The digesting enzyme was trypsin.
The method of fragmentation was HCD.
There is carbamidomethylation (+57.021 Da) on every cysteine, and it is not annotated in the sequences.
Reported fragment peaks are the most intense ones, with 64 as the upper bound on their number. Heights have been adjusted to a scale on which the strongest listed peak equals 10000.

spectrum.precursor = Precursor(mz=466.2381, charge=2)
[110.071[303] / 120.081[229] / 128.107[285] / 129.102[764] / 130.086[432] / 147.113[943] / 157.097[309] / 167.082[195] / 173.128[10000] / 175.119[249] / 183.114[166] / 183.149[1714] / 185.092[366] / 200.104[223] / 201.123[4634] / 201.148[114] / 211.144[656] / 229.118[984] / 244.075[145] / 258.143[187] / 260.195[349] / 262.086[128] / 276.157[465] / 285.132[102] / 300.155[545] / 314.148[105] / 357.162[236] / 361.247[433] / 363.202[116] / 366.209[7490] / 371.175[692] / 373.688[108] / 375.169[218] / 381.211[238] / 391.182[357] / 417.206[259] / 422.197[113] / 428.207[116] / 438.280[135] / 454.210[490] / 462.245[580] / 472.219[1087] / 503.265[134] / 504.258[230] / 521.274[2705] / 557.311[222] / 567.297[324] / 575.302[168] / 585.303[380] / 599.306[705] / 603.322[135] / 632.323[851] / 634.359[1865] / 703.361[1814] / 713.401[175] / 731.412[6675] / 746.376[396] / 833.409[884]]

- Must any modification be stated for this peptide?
  No, none to report.

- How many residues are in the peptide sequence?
  Residue count: 9.

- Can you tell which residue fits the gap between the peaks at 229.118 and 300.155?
  Observed 71.037, residue mass 71.037, matched to alanine (A).

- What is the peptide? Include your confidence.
  DLAGALDEK
Posterior probability: 99%

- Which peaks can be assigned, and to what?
  y1-H2O: 129.102
y1-NH3: 130.086
y1: 147.113
internal AGA: 200.104
a2: 201.123
b2: 229.118
y2-H2O: 258.143
y2: 276.157
b3: 300.155
y3: 391.182
y5: 575.302
y6: 632.323
y7: 703.361

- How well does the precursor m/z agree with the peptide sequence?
  Error -4.5 ppm vs. calculated m/z 466.2402.

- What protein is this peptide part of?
  ADP-ribosylation factor-like protein 8A (Arl8a, Q8VEH3, Mus musculus), residues 133 to 141.